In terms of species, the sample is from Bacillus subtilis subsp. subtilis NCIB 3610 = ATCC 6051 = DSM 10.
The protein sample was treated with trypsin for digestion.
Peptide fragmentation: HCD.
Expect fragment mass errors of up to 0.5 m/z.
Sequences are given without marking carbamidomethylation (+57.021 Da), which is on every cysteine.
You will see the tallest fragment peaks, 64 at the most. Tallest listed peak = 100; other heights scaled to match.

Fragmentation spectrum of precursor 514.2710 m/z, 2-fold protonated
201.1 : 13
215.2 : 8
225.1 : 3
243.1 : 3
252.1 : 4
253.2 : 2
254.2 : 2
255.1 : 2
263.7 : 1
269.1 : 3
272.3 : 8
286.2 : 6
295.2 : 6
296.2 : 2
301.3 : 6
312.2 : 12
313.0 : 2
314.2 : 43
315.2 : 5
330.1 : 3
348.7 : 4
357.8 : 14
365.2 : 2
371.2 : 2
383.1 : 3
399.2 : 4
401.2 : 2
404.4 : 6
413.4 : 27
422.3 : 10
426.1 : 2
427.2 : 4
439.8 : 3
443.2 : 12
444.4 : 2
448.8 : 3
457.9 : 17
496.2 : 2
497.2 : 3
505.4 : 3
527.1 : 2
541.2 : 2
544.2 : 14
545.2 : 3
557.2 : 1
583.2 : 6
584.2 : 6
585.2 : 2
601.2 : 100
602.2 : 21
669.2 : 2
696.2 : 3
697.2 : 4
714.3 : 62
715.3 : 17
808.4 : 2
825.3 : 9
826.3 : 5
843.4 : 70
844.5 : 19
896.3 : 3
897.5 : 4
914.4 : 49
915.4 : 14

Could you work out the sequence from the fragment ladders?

At charge 2+, a precursor m/z of 514.2710 gives a neutral mass of 1026.527 Da.

y series from the C-terminal end, starting value H2O + H+ (19.018):
y2 312.2: +293.2 = possibly H + R
y3 443.2: +131.0 = M
y4 544.2: +101.0 = T
y5 601.2: +57.0 = G
y6 714.3: +113.1 = L/I
y7 843.4: +129.1 = E
y8 914.4: +71.0 = A
Gap from the last y ion to MH+: 113.1 = L/I

In the b series, reading runs from the N-terminus and begins at a proton (1.007):
b ion 314.2: +313.2 = an unassigned stretch
b ion 427.2: +113.0 = L/I

Result: LAELGTM[gap 293.2], incomplete where a mass is shown. Leu and Ile weigh the same, so both are written L.

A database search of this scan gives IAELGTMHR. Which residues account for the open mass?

293.2: HR, 293.160 by calculation
The peptide's calculated mass is 1026.528 Da.

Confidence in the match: 99%
Peak assignments: 312.2 is y(2) | 443.2 is y(3) | 544.2 is y(4) | 601.2 is y(5) | 301.3 is y(5)^2+ | 714.3 is y(6) | 357.8 is y(6)^2+ | 843.4 is y(7) | 422.3 is y(7)^2+ | 914.4 is y(8) | 457.9 is y(8)^2+ | 314.2 is b(3) | 427.2 is b(4) | 426.1 is y(3)-NH3 | 583.2 is y(5)-H2O | 584.2 is y(5)-NH3 | 413.4 is y(7)-H2O^2+ | 896.3 is y(8)-H2O | 286.2 is a(3) | 399.2 is a(4) | 825.3 is y(7)-H2O or a(8) | 505.4 is precursor-H2O^2+ | 444.4 is y(3) 13C | 545.2 is y(4) 13C | 602.2 is y(5) 13C | 715.3 is y(6) 13C | 844.5 is y(7) 13C | 915.4 is y(8) 13C